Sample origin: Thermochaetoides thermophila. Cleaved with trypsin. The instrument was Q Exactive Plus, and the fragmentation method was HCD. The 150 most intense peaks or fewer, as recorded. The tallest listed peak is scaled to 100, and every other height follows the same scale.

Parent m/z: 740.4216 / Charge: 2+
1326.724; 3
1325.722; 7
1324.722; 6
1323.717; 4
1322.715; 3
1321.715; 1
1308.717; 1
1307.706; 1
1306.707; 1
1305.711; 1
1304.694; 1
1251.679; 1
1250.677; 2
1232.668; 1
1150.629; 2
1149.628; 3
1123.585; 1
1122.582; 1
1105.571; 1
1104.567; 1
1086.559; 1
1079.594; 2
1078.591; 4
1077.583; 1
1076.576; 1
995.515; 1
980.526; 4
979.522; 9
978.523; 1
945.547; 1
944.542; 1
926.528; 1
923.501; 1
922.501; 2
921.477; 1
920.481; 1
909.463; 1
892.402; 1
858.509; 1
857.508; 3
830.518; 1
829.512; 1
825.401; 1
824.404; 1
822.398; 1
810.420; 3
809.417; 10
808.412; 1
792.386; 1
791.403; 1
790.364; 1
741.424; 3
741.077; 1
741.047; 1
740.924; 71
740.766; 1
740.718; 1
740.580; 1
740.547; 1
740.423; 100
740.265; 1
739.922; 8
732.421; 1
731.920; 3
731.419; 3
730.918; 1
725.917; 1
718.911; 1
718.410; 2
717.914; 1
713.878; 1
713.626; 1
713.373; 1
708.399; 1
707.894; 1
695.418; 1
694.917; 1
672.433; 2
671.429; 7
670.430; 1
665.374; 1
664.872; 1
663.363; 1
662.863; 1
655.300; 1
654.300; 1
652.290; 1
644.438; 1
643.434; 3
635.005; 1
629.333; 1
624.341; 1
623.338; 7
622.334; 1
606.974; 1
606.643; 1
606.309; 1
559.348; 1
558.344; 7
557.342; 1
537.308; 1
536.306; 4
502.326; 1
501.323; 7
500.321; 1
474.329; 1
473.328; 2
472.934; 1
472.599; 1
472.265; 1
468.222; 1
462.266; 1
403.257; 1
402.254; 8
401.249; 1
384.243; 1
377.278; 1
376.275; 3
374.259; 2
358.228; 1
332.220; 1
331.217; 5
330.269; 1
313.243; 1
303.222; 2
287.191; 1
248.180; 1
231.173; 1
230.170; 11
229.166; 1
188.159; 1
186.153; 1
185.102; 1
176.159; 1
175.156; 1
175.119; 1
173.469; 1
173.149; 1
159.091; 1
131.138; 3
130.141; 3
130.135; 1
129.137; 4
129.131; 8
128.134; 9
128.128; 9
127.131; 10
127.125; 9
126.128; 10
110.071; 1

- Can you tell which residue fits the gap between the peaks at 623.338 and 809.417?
  The gap comes to 186.079. The residue that fits is tryptophan (W), residue mass 186.079.

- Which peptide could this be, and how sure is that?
  [+229.1629]-TAVGIWSC[+57.0215]K[+229.1629], 99%

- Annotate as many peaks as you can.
  126.128 -> reporter | 127.125 -> reporter | 127.131 -> reporter | 128.128 -> reporter | 128.134 -> reporter | 129.131 -> reporter | 129.137 -> reporter | 130.135 -> reporter | 130.141 -> reporter | 131.138 -> reporter | 159.091 -> imm(W) | 230.170 -> cleaved tag | 231.173 -> cleaved tag iso1 | 303.222 -> a1 | 331.217 -> b1 | 332.220 -> b1 iso1 | 374.259 -> a2 | 376.275 -> y1 | 377.278 -> y1 iso1 | 384.243 -> b2-H2O | 402.254 -> b2 | 403.257 -> b2 iso1 | 473.328 -> a3 | 474.329 -> a3 iso1 | 501.323 -> b3 | 502.326 -> b3 iso1 | 536.306 -> y2 | 537.308 -> y2 iso1 | 558.344 -> b4 | 559.348 -> b4 iso1 | 606.309 -> y3-NH3 | 623.338 -> y3 | 624.341 -> y3 iso1 | 643.434 -> a5 | 644.438 -> a5 iso1 | 671.429 -> b5 | 672.433 -> b5 iso1 | 731.419 -> precursor-H2O²⁺ | 731.920 -> precursor-H2O²⁺ iso1 | 732.421 -> precursor-H2O²⁺ iso2 | 740.423 -> precursor²⁺ | 791.403 -> y4-H2O | 792.386 -> y4-NH3 | 809.417 -> y4 | 810.420 -> y4 iso1 | 829.512 -> a6 | 830.518 -> a6 iso1 | 857.508 -> b6 | 858.509 -> b6 iso1 | 922.501 -> y5 | 923.501 -> y5 iso1 | 926.528 -> b7-H2O | 944.542 -> b7 | 945.547 -> b7 iso1 | 979.522 -> y6 | 980.526 -> y6 iso1 | 1076.576 -> a8 | 1077.583 -> a8 iso1 | 1078.591 -> y7 | 1079.594 -> y7 iso1 | 1086.559 -> b8-H2O | 1104.567 -> b8 | 1105.571 -> b8 iso1 | 1149.628 -> y8 | 1150.629 -> y8 iso1

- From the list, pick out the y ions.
  y1, y2, y3, y4, y5, y6, y7 and y8.

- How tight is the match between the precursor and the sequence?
  Against the calculated m/z of 740.4233, the error is -2.3 ppm.

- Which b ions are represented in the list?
  b1, b2, b3, b4, b5, b6, b7 and b8.